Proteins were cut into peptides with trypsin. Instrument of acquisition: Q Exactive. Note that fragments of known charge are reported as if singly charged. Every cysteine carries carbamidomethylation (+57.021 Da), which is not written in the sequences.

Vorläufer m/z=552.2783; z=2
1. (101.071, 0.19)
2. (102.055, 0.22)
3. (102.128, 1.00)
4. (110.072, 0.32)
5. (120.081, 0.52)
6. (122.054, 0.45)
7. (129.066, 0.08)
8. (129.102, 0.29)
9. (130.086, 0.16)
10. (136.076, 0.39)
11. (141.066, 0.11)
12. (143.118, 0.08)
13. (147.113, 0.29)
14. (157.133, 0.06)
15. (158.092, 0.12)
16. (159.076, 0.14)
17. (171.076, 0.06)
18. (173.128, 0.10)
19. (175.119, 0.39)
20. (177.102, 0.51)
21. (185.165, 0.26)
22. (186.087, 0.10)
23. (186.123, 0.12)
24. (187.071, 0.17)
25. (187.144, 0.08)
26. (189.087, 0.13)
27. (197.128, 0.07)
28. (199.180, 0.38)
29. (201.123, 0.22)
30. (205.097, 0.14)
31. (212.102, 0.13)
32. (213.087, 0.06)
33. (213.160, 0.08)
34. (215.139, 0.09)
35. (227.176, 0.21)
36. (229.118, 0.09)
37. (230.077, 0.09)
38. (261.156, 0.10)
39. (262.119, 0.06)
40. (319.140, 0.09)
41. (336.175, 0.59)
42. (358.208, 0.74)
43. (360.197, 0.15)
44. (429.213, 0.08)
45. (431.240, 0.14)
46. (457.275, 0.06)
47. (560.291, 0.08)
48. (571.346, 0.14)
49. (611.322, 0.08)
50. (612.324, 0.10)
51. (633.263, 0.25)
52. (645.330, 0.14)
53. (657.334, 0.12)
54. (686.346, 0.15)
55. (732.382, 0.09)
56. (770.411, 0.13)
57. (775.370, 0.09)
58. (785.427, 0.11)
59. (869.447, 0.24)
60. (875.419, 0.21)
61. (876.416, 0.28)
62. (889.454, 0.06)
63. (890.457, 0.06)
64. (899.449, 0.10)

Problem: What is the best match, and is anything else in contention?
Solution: {"GFNVNDVPNK": "99%"}

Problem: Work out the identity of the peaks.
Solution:
147.113 → y(1)+
261.156 → y(2)+
358.208 → y(3)+
457.275 → y(4)+
686.346 → y(6)+
899.449 → y(8)+
205.097 → b(2)+
319.140 → b(3)+
129.102 → y(1)-H2O+
130.086 → y(1)-NH3+
177.102 → a(2)+
120.081 → immonium F